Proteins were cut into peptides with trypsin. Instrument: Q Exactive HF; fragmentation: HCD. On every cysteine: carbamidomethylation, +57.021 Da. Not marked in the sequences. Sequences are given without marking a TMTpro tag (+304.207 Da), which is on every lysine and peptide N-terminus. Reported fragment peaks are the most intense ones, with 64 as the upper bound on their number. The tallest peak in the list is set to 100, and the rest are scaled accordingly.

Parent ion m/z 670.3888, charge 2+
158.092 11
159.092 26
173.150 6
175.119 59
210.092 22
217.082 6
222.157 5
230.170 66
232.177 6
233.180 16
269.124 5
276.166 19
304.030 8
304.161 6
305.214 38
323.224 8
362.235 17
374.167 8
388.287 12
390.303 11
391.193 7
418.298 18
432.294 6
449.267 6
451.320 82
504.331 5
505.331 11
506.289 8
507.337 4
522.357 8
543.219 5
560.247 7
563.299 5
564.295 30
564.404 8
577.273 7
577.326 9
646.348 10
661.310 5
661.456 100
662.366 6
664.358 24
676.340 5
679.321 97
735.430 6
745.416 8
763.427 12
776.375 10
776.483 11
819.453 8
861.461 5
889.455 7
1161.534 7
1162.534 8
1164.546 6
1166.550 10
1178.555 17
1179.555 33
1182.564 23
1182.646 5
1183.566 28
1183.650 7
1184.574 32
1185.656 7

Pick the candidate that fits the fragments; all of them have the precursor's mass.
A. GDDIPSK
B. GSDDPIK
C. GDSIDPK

B, GSDDPIK.

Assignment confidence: 99%
Peak annotations:
305.214	cleaved tag
362.235	b1
449.267	b2
451.320	y1
564.295	b3
564.404	y2
661.310	b4-H2O
661.456	y3
679.321	b4
776.375	b5
776.483	y4
861.461	a6
889.455	b6